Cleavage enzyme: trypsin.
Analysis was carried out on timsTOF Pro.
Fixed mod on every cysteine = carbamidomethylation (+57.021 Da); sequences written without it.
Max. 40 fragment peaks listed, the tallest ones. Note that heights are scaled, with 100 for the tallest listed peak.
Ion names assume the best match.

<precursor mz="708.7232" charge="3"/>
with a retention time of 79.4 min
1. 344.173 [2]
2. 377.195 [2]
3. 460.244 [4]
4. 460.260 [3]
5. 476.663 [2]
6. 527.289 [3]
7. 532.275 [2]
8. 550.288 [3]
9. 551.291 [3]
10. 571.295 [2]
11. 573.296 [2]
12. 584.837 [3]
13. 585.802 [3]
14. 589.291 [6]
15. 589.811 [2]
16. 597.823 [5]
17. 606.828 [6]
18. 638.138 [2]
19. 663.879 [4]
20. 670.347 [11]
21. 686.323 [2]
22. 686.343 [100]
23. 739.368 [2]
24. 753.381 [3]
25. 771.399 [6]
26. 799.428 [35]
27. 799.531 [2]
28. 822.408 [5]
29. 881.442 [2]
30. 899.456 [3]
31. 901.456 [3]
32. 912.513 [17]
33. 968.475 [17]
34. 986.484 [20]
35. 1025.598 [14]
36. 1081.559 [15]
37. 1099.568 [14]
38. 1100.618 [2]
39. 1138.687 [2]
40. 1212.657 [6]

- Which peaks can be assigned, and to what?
  460.244 y4 | 589.291 y5 +E | 686.343 y6 +P | 799.428 y7 +L | 912.513 y8 +I | 1025.598 y9 +L | 1138.687 y10 +L | 670.347 b6 | 771.399 b7 +T | 899.456 b8 +Q | 986.484 b9 +S | 1099.568 b10 +L | 550.288 b10^2+ | 1212.657 b11 +L | 606.828 b11^2+ | 753.381 b7-H2O | 377.195 b7-H2O^2+ | 881.442 b8-H2O | 968.475 b9-H2O | 1081.559 b10-H2O | 597.823 b11-H2O^2+

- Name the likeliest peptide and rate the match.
  1) GRIDEVTQSLLILPEGVER [0.99]

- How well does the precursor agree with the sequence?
  A theoretical m/z of 708.7268 puts the error at -5.1 ppm.

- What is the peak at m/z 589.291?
  Ion: y5. m/z: 589.291. Corresponds to the last 5 residues (EGVER), charge 1+.

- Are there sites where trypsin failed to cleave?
  1 left uncut: after R2.

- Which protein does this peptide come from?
  Alpha-2-macroglobulin-like (LOC113048781, A0A6P6K2K7, Carassius auratus), residues 905 to 923.